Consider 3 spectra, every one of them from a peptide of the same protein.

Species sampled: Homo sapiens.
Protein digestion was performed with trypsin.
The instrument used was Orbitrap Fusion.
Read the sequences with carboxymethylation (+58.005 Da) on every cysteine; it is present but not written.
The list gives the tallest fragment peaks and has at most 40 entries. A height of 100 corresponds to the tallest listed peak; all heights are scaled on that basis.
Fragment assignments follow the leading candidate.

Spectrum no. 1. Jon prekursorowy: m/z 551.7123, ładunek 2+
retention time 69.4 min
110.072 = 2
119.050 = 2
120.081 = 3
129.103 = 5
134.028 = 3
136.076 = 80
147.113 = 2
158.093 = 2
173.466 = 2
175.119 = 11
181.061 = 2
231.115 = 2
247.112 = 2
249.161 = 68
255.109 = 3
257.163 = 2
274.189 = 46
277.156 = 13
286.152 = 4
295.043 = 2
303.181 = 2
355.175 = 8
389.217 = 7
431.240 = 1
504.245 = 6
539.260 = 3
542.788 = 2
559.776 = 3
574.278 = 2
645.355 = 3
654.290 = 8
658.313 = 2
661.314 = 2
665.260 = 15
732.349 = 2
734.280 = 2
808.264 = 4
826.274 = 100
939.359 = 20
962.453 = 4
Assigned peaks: y1 +R = 175.119; y2 +V = 274.189; y3 +D = 389.217; y4 +D = 504.245; y5 +C = 665.260; y6 +C = 826.274; y7 +L = 939.359; b2 +YL = 277.156; y1-17 = 158.093; y2-17 = 257.163; y6-18 = 808.264; a2 = 249.161; Y immonium = 136.076
Candidates, best first:
#1 YLCCDDVR | secure, 99%

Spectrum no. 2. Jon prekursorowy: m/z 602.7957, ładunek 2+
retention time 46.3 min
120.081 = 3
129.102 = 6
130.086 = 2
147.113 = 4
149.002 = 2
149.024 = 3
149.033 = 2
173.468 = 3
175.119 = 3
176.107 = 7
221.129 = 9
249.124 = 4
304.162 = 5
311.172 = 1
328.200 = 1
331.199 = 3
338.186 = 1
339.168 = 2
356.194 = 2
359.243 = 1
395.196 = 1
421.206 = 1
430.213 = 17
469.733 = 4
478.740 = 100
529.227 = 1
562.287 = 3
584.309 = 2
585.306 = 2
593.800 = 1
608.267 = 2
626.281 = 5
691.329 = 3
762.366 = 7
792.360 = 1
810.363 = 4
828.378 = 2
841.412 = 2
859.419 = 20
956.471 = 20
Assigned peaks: y1 +K = 147.113; y3 +PS = 331.199; y6 +SGS = 562.287; y7 +E = 691.329; y8 +A = 762.366; y9 +P = 859.419; y9(2+) = 430.213; y10 +P = 956.471; y10(2+) = 478.740; b2 +FT = 249.124; y1-18 = 129.102; y1-17 = 130.086; y9-18 = 841.412; y9-18(2+) = 421.206; y10-18(2+) = 469.733; a2 = 221.129; int. PPAE = 395.196; int. PAESGS = 529.227; F immonium = 120.081
Candidates, best first:
#1 FTPPAESGSPSK | secure, 99%

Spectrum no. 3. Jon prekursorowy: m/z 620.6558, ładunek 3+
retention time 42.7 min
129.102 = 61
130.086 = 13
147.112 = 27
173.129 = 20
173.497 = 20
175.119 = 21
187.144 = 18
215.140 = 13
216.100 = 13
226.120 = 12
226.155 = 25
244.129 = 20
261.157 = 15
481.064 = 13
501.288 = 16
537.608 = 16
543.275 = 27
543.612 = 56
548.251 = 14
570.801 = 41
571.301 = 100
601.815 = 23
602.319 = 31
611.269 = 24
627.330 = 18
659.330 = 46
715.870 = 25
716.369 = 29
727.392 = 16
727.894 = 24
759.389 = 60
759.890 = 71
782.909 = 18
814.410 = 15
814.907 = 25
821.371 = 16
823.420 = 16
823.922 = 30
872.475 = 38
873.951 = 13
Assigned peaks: y1 +R = 175.119; y7 = 872.475; y10(2+) +SDK = 601.815; y11(2+) +D = 659.330; y12(2+) +L = 715.870; y13(2+) +S = 759.389; y14(2+) +Q = 823.420; y15(2+) +T = 873.951; b2 +LT = 215.140; b10(2+) = 543.275; y11-64(2+) = 627.330; y13-64(2+) = 727.392; y14-18(2+) = 814.410; y14-17(2+) = 814.907; a2 = 187.144; y10(2+)+i = 602.319; y12(2+)+i = 716.369; y13-64(2+)+i = 727.894; y13(2+)+i = 759.890; y14(2+)+i = 823.922
Candidates, best first:
#1 LTQSLDSDKPM(+15.99)EPVKR | secure, 99%

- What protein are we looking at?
  Ras-associated and pleckstrin homology domains-containing protein 1 (RAPH1, Q70E73).

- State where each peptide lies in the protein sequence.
  LTQSLDSDKPMEPVKR (38-53), YLCCDDVR (484-491), FTPPAESGSPSK (1004-1015).

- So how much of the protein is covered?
  3% of the sequence (36 out of 1250 residues).